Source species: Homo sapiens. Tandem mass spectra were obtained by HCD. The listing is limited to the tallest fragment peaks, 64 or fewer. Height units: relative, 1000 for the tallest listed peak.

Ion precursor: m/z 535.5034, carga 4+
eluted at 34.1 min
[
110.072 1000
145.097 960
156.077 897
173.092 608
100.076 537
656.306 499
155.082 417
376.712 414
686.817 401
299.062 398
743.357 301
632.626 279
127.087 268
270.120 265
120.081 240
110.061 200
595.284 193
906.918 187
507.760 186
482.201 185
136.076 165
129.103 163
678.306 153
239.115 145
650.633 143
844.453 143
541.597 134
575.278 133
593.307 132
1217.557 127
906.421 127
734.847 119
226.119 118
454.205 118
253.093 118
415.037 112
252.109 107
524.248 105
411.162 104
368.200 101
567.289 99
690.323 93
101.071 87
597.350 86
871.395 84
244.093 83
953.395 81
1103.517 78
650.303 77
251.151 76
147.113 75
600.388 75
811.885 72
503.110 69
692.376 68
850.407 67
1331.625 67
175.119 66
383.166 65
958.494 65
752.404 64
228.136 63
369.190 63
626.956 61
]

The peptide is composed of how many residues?
20 residues in total.

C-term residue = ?
Histidine (H).

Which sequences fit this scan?
1. ATAGDTHLGGEDFDNRLVNH 99%

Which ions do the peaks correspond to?
156.08 y1+; 270.12 y2+; 369.19 y3+; 376.71 y6++; 507.76 y8++; 686.82 y12++; 743.36 y13++; 811.89 y14++; 541.60 y14+++; 575.28 y15+++; 632.63 y17+++; 656.31 y18+++; 173.09 b2+; 252.11 y2-H2O+; 253.09 y2-NH3+; 368.20 y6-NH3++; 678.31 y12-NH3++; 734.85 y13-NH3++; 155.08 b2-H2O+; 226.12 b3-H2O+; 145.10 a2+; 228.14 int. LGG; 239.12 int. TH; 244.09 int. AGD; 251.15 int. HL; 411.16 int. GDTH; 110.07 H immonium; 120.08 F immonium